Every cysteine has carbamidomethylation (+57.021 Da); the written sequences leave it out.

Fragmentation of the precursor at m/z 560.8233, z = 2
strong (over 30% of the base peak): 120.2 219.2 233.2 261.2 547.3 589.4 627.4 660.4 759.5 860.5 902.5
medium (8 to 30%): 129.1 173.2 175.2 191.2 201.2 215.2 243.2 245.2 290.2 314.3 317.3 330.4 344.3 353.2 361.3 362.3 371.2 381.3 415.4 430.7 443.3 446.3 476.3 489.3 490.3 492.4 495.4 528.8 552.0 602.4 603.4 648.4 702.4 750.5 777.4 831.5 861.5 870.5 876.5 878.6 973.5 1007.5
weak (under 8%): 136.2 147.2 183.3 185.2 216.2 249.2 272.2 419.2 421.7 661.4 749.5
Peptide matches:
- LFTVITEAAR, firm, 99%
PTMs: none; Molecular formula: C51H85N13O15; Precursor mass error: +2.9 ppm; Share of listed intensity explained: 48%; Bond coverage: 8 of 9; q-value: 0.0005; Protein match: Putative virion structural protein 2 (SPN3US_0048, G5DEE1); Residues: 944-953
Marked peaks: 120.2 immonium F, 175.2 y1, 233.2 a2, 243.2 b2-H2O, 261.2 b2, 317.3 y3, 344.3 b3-H2O, 362.3 b3, 443.3 b4-H2O, 446.3 y4, 547.3 y5, 552.0 precursor-H2O++, 660.4 y6, 661.4 y6 isotope, 759.5 y7, 860.5 y8, 861.5 y8 isotope, 1007.5 y9

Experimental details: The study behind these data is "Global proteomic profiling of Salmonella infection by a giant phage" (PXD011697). The biological source of the sample is Salmonella phage SPN3US. Sample conditions: material: cells; medium: M9CA medium with glucose. The peptides come from proteins digested with trypsin. What were the spectra measured on? Orbitrap Fusion Lumos. Fragment m/z values are accurate only to about 0.5.